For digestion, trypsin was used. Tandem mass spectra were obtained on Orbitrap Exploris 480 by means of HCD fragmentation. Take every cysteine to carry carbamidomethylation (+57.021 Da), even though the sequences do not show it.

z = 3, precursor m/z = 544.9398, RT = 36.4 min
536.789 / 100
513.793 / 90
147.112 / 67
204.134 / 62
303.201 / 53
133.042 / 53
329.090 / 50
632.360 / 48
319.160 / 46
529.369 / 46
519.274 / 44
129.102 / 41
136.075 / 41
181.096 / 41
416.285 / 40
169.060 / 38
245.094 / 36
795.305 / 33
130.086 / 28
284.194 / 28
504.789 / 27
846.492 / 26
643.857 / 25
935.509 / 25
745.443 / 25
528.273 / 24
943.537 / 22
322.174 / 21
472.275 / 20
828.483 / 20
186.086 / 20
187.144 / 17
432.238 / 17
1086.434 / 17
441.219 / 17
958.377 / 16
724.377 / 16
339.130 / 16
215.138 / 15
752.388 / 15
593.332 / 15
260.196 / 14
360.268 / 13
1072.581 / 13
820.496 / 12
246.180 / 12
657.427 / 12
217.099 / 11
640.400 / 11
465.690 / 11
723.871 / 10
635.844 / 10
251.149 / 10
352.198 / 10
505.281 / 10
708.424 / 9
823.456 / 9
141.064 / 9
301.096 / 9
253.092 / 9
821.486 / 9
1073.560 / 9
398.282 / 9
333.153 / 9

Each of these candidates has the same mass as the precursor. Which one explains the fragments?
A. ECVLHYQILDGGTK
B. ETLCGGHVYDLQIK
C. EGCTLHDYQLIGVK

The answer is EGCTLHDYQLIGVK, option C. Matches among the b and y ions: 3 for A, 5 for B and 14 for C.

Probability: 0.99
Fragment ions: 147.112 = y1, 246.180 = y2, 303.201 = y3, 416.285 = y4, 529.369 = y5, 657.427 = y6, 820.496 = y7, 935.509 = y8, 1072.581 = y9, 536.789 = y9^2, 593.332 = y10^2, 643.857 = y11^2, 723.871 = y12^2, 752.388 = y13^2, 129.102 = y1-H2O, 130.086 = y1-NH3, 640.400 = y6-NH3, 528.273 = y9-NH3^2, 169.060 = b2-H2O, 329.090 = b3-H2O, 795.305 = b7-H2O, 958.377 = b8-H2O, 1086.434 = b9-H2O, 187.144 = int TL-CO, 215.138 = int TL, 251.149 = int LH, 253.092 = int HD, 284.194 = int LIG, 352.198 = int TLH, 133.042 = imm C(cam), 136.075 = imm Y, 724.377 = y12^2 iso1